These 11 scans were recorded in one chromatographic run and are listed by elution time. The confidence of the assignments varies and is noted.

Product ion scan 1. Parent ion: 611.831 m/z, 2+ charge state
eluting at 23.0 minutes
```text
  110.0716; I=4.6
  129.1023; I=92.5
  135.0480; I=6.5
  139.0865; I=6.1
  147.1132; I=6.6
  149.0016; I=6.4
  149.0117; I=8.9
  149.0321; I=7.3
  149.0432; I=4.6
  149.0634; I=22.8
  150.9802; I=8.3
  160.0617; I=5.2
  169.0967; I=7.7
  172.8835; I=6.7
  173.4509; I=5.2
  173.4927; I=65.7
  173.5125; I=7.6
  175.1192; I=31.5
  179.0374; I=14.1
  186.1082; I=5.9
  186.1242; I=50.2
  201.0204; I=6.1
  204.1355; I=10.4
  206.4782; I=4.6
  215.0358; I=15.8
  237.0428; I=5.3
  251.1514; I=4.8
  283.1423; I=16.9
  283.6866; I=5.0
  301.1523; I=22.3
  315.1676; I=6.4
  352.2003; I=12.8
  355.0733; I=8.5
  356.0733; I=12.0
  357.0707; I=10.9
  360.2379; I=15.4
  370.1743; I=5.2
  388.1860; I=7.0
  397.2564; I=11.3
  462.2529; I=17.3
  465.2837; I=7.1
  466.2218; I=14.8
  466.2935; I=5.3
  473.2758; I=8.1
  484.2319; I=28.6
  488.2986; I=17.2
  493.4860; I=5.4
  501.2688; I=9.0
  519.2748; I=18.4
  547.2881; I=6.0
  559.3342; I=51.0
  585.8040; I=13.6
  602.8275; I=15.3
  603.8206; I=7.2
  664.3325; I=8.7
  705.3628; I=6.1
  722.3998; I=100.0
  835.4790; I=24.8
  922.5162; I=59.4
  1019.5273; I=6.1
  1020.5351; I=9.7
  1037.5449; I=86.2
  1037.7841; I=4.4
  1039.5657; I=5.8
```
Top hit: GKDSLYAQGKR (99%)
Peaks accounted for:
169.0967: b2-NH3
175.1192: y1
186.1242: b2
283.1423: b3-H2O
301.1523: b3
360.2379: y3
370.1743: b4-H2O
388.1860: b4
473.2758: a5
488.2986: y4
501.2688: b5
519.2748: y9 2+
559.3342: y5
602.8275: precursor-H2O 2+
664.3325: b6
705.3628: y6-NH3
722.3998: y6
835.4790: y7
922.5162: y8
1019.5273: y9-H2O
1037.5449: y9

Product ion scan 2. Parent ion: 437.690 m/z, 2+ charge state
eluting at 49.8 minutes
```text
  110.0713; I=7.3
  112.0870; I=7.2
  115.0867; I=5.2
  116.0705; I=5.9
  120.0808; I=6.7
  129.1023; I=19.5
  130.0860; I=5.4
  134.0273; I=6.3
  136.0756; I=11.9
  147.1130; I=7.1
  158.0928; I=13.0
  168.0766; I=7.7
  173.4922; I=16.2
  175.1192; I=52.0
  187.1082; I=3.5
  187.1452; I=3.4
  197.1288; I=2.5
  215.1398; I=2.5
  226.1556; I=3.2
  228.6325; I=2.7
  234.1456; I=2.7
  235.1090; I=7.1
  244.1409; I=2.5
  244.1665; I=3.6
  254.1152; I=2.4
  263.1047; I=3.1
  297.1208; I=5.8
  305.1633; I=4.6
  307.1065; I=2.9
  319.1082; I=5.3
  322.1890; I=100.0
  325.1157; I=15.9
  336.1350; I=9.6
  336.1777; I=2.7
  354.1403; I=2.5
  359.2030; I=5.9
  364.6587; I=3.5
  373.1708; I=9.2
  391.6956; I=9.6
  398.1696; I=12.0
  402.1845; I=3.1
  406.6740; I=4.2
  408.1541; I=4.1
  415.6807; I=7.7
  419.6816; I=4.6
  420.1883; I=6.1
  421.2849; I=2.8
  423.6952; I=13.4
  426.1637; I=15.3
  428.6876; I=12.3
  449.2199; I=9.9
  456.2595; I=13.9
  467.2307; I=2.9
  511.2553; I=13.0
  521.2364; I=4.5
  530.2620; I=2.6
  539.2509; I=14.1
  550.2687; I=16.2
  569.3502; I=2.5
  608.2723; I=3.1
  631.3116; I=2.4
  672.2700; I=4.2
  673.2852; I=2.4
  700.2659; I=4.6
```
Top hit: [Gln->pyro-Glu]-QAENIC[Carboxymethyl]R (85%)
Peaks accounted for:
112.0870: imm R-NH3
158.0928: y1-NH3
175.1192: y1
319.1082: y2-NH3
336.1350: y2
373.1708: y6-H2O 2+
398.1696: a4
408.1541: b4-H2O
426.1637: b4
428.6876: precursor-H2O 2+
449.2199: y3
511.2553: a5
521.2364: b5-H2O
539.2509: b5
672.2700: a6
700.2659: b6

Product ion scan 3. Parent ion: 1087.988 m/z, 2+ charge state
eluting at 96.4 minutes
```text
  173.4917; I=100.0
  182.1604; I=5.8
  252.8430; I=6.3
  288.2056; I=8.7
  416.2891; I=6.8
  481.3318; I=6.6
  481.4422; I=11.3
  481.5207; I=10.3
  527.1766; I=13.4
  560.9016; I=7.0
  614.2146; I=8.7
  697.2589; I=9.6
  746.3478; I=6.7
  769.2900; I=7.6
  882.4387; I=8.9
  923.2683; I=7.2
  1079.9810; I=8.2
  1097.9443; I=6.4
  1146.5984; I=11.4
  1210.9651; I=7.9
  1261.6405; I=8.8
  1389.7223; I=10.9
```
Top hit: [Gln->pyro-Glu]-QGEDNSTAQDTEELEKEIR (90%)
Peaks accounted for:
288.2056: y2
527.1766: b5
614.2146: b6
697.2589: b7-H2O
1146.5984: y9
1261.6405: y10

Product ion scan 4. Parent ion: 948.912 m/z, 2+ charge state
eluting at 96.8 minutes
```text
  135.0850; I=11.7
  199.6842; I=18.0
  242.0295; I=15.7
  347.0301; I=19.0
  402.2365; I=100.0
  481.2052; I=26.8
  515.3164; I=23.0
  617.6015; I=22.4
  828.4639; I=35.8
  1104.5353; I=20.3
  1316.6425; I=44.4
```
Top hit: SC[Carboxymethyl]GSSTPDEFPTDIPGTK (60%)
Peaks accounted for:
402.2365: y4
515.3164: y5
1104.5353: y10
1316.6425: y12

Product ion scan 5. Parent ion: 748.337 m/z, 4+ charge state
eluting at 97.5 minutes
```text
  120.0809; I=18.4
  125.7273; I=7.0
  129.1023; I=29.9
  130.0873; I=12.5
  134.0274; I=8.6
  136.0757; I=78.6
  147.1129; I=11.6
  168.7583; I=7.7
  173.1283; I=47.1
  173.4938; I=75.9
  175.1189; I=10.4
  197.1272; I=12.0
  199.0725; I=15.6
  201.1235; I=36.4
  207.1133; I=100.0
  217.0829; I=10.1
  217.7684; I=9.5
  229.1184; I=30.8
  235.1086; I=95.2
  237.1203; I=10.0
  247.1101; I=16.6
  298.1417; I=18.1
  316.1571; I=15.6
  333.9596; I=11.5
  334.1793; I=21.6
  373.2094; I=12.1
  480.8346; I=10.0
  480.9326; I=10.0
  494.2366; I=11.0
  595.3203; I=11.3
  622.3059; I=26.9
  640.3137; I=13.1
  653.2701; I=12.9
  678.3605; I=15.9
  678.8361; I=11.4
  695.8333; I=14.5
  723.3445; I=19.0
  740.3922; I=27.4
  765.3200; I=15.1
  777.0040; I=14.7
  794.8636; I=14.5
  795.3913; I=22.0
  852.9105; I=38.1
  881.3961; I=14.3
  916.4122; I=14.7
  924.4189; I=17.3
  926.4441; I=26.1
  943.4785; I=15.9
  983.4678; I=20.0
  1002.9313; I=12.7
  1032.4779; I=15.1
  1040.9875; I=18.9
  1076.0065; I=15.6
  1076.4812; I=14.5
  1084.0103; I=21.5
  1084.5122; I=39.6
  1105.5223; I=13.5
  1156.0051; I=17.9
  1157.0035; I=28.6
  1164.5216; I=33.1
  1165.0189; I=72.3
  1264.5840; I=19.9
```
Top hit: AYVESIC[Carboxymethyl]SNNFDSFLHETHENKYGK (90%)
Peaks accounted for:
120.0809: imm F
129.1023: y1-H2O
130.0873: y1-NH3
136.0757: imm Y
147.1129: y1
207.1133: a2
235.1086: b2
334.1793: b3
795.3913: y13 2+
852.9105: y14 2+
926.4441: y15 2+
983.4678: y16 2+
1084.0103: y18 2+
1084.5122: y18 2+ M+1
1105.5223: y9
1156.0051: y19-NH3 2+
1164.5216: y19 2+
1165.0189: y19 2+ M+1
1264.5840: y21 2+

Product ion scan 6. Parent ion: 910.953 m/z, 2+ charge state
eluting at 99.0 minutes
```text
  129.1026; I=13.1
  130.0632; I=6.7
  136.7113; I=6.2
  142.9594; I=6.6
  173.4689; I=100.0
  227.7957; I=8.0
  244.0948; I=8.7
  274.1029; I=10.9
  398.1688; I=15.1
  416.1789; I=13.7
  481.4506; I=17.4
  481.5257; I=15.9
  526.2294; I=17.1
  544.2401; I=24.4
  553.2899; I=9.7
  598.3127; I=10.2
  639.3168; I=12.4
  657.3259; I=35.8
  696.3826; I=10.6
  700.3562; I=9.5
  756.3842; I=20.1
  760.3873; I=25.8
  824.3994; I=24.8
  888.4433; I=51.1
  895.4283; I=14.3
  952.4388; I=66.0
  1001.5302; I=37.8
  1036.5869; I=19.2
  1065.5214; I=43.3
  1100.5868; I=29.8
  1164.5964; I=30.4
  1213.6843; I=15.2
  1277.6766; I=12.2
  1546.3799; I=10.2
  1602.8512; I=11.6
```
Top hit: TGDAAQIVIGAGINM[Oxidation]AM[Oxidation]R (90%)
Peaks accounted for:
244.0948: int GDA
274.1029: b3
398.1688: b5-H2O
416.1789: b5
526.2294: b6-H2O
544.2401: b6
639.3168: b7-H2O
657.3259: b7
756.3842: b8
888.4433: y9-CH4SO
895.4283: y8
952.4388: y9
1001.5302: y10-CH4SO
1065.5214: y10
1100.5868: y11-CH4SO
1164.5964: y11
1213.6843: y12-CH4SO
1277.6766: y12

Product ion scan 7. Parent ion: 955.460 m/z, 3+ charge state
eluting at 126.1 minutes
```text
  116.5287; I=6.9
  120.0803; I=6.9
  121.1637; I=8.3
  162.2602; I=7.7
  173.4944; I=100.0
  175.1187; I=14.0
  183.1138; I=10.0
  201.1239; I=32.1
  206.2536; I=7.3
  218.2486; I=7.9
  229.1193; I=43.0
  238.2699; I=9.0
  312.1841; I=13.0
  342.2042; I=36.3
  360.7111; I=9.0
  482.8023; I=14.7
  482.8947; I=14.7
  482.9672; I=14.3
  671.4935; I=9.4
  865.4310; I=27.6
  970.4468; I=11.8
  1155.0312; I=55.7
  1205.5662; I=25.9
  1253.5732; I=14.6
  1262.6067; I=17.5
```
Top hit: EVIITPNSAWGGEGSLGC[Carboxymethyl]GIGYGYLHR (90%)
Peaks accounted for:
175.1187: y1
201.1239: a2
229.1193: b2
312.1841: y2
342.2042: b3
865.4310: y7
970.4468: y18 2+
1155.0312: y22 2+
1205.5662: y23 2+
1253.5732: y11

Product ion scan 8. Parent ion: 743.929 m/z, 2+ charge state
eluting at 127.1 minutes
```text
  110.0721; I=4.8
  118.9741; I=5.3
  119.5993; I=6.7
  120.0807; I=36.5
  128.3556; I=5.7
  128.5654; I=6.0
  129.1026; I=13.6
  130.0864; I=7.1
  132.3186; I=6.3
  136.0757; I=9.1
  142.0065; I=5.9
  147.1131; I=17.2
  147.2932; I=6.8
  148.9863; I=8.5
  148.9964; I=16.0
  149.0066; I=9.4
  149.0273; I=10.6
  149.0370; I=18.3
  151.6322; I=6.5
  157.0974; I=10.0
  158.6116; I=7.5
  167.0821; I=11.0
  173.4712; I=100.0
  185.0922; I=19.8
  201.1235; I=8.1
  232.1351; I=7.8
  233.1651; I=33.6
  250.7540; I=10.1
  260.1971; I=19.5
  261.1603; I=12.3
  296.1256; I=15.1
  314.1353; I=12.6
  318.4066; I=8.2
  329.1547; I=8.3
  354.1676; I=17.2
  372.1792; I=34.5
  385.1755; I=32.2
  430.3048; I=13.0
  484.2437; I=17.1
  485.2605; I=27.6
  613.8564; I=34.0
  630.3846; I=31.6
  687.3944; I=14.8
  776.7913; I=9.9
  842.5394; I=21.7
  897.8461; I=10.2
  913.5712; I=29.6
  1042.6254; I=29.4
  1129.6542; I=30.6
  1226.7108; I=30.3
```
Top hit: LFPSEAVIAEGILK (99%)
Peaks accounted for:
120.0807: imm F
129.1026: y1-H2O
130.0864: y1-NH3
147.1131: y1
157.0974: int PS-CO
167.0821: int PS-H2O
185.0922: int PS
233.1651: a2
260.1971: y2
261.1603: b2
296.1256: int PSE-H2O
314.1353: int PSE
385.1755: int PSEA
430.3048: y4
484.2437: int PSEAV
613.8564: y12 2+
630.3846: y6
687.3944: y13 2+
842.5394: y8
913.5712: y9
1042.6254: y10
1129.6542: y11
1226.7108: y12

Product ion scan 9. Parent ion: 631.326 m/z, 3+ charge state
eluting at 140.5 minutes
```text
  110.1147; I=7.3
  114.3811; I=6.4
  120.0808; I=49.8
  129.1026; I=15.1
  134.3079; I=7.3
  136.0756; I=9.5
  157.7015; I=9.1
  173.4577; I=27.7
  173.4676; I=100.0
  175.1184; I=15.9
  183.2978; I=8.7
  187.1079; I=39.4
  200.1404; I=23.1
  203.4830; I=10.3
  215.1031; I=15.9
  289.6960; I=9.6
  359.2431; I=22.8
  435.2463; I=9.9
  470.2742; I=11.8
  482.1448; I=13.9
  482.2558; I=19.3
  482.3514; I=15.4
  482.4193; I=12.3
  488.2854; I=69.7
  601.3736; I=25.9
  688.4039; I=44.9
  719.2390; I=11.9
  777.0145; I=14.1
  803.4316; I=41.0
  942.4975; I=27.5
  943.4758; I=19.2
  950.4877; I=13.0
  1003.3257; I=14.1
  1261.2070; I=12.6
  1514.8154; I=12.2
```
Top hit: DVIKEIEDFDSLEALR (99%)
Peaks accounted for:
120.0808: imm F
175.1184: y1
187.1079: a2
215.1031: b2
359.2431: y3
470.2742: y4-H2O
488.2854: y4
601.3736: y5
688.4039: y6
803.4316: y7
942.4975: b8
950.4877: y8

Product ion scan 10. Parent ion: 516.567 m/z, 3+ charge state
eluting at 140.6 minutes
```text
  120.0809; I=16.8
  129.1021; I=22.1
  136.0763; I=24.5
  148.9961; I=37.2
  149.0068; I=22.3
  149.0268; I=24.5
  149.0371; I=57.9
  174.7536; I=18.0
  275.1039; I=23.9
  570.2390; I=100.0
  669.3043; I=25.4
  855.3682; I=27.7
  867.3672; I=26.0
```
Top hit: C[Carboxymethyl]IFSAIDAVYC[Carboxymethyl]AR (90%)
Peaks accounted for:
120.0809: imm F
136.0763: imm Y
275.1039: b2
570.2390: y4
669.3043: y5
855.3682: y7

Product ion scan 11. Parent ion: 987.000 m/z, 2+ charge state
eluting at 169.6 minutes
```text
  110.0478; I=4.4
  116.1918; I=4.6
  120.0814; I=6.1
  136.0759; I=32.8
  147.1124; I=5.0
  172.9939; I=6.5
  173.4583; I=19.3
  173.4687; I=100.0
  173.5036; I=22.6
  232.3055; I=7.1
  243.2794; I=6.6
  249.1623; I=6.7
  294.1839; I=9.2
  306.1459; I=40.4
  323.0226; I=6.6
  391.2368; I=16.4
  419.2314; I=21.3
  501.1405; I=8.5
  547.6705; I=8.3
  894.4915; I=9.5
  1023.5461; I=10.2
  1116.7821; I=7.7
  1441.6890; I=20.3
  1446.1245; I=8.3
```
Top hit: AAYLLGC[Carboxymethyl]SLEELSSAIFK (90%)
Peaks accounted for:
120.0814: imm F
136.0759: imm Y
147.1124: y1
294.1839: y2
306.1459: b3
391.2368: a4
419.2314: b4
894.4915: y8
1023.5461: y9
1441.6890: y13

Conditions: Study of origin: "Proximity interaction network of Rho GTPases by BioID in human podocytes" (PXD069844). Sample: Homo sapiens. Sample conditions: material: immortalized podocytes, streptavidin pulldown; treatment: BioID bait Cdc42; genotype: wild type. The digestion used trypsin. Data were collected on Orbitrap Fusion.